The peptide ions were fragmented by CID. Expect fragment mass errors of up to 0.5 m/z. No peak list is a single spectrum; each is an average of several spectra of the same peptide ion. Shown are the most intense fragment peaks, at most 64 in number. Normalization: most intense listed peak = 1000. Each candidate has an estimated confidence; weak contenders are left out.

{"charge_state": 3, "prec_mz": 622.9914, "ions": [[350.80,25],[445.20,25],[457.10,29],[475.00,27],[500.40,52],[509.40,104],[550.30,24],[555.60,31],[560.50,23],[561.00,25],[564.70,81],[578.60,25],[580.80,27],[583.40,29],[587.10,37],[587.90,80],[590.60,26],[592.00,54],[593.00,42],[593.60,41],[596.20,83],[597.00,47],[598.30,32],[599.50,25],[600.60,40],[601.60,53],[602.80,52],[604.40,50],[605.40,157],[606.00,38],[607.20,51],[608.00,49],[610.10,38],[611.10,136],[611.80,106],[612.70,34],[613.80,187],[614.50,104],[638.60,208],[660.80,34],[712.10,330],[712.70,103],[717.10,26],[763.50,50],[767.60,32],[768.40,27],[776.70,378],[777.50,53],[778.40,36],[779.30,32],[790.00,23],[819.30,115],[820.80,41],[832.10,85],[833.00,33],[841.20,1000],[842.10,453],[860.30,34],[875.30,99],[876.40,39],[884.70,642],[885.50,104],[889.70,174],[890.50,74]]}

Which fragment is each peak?
ion	m/z
y10^2	564.70
y11^2 +F	638.60
y12^2 +F	712.10
y13^2 +E	776.70
y14^2 +E	841.20
y15^2 +S	884.70
b4	445.20
y14-H2O^2	832.10

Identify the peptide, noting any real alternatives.
VSEEFFESVLSNKPVR - near certain, 99%